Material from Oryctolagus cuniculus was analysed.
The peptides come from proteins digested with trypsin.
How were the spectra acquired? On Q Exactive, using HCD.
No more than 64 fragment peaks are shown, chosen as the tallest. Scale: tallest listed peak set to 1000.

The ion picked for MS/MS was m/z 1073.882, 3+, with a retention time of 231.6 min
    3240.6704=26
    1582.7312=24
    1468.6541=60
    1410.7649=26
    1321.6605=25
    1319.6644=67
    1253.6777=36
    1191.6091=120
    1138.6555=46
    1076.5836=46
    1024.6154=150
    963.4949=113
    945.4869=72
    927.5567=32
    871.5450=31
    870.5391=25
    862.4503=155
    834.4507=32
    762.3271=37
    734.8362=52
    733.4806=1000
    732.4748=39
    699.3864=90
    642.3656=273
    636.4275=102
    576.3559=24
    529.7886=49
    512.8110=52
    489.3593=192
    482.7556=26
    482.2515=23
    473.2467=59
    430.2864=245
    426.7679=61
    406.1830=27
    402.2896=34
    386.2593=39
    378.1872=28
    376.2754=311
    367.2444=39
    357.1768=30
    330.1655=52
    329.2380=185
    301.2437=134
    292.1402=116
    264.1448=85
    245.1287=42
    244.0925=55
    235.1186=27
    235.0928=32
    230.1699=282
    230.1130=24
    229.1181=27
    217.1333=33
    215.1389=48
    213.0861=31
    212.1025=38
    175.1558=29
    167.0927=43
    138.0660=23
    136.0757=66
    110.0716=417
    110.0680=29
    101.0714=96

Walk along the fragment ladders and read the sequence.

Charge 3+ and m/z 1073.882 put the neutral mass of the precursor at 3218.624 Da.

y ions read from the C-terminal end; the starting point is water plus a proton (19.018):
y1 376.2754: +357.2576 = K(+229.16)
y2 489.3593: +113.0839 = L/I
y3 636.4275: +147.0682 = F
y4 733.4806: +97.0531 = P
y5 870.5391: +137.0585 = H
y6 927.5567: +57.0176 = G
y7 1024.6154: +97.0587 = P
y8 1138.6555: +114.0401 = N
y9 1253.6777: +115.0222 = D
Gap between the last y ion and the whole peptide (MH+): 1965.95 = a stretch of undetermined residues

b ladder from the N-terminus, baseline proton = 1.007:
b1 329.2380: +328.2307 = V with the terminal +229.16
b2 430.2864: +101.0484 = T
b4 642.3656: +212.0792 = perhaps D + P (order unknown)
b5 699.3864: +57.0208 = G
b6 862.4503: +163.0639 = Y
b7 963.4949: +101.0446 = T
b8 1076.5836: +113.0887 = L/I
b9 1191.6091: +115.0255 = D
b10 1319.6644: +128.0553 = Q
b11 1468.6541: +148.9897 = C(+45.99)

Across the two ladders, b 1468.6541 to the complement of y 1253.6777: 498.31 = a stretch of undetermined residues

So far the sequence reads [TMT6plex]-VT<212.0792>GYTLDQC[Methylthio]<498.31>DNPGHPFLK[TMT6plex], with masses in place of the unread parts. Any L could be I.

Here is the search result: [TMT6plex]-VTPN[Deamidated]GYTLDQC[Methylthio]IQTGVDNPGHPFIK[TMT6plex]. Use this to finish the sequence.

212.0792: PN[Deamidated], 212.080 by calculation
498.31: IQTGV, 498.280 by calculation
Peptide mass: 3218.615 Da (calculated).

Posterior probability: 98%
Identified fragments: 101.0714 immonium Q, 110.0716 immonium H, 136.0757 immonium Y, 212.1025 NP internal, 213.0861 PN[Deamidated] internal, 215.1389 TL internal, 217.1333 PF-CO internal, 229.1181 LD internal, 230.1130 QT internal, 230.1699 intact tag, 235.1186 HP internal, 244.0925 DQ internal, 245.1287 PF internal, 292.1402 PGH internal, 301.2437 a1, 329.2380 b1, 330.1655 TLD internal, 357.1768 LDQ internal, 367.2444 y4 2+, 376.2754 y1, 402.2896 a2, 406.1830 NPGH internal, 430.2864 b2, 489.3593 y2, 512.8110 y7 2+, 636.4275 y3, 642.3656 b4, 699.3864 b5, 733.4806 y4, 834.4507 a6, 862.4503 b6, 870.5391 y5, 927.5567 y6, 945.4869 b7-H2O, 963.4949 b7, 1024.6154 y7, 1076.5836 b8, 1138.6555 y8, 1191.6091 b9, 1253.6777 y9, 1319.6644 b10, 1468.6541 b11